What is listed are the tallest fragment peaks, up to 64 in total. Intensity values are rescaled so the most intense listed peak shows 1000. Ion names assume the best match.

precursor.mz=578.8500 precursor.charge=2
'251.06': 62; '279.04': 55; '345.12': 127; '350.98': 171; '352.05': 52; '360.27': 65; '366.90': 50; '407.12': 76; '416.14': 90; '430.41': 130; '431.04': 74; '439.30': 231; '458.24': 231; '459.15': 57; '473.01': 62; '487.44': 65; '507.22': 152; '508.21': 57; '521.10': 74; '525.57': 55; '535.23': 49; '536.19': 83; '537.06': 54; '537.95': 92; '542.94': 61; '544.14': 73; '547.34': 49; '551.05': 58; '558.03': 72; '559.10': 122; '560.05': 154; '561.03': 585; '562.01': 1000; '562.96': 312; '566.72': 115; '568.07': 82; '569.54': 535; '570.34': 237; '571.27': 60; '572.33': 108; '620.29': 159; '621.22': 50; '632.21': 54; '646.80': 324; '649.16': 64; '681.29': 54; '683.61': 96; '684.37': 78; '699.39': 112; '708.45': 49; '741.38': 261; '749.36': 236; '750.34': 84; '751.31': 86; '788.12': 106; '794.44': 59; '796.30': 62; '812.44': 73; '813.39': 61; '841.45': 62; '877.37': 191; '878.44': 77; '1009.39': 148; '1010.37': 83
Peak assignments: y3 345.12, y4 458.24, y7 741.38, b5 416.14, b6 473.01, b8 699.39, b9 812.44, b8-H2O 681.29, b9-H2O 794.44, precursor-H2O^2+ 569.54, y4 isotope 459.15
Peptide candidates:
1. STAGVGIILPTK (confident, 99%)
Modifications: none; Chemical formula: C52H93N13O16; Explained intensity: 20%; Backbone bonds with an ion: 4 of 11; Order not fixed by the main ion series: S1-V5, P10-K12

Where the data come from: Enzyme used for proteolysis: trypsin. Dissociation method: CID. Fragment tolerance: 0.5 m/z.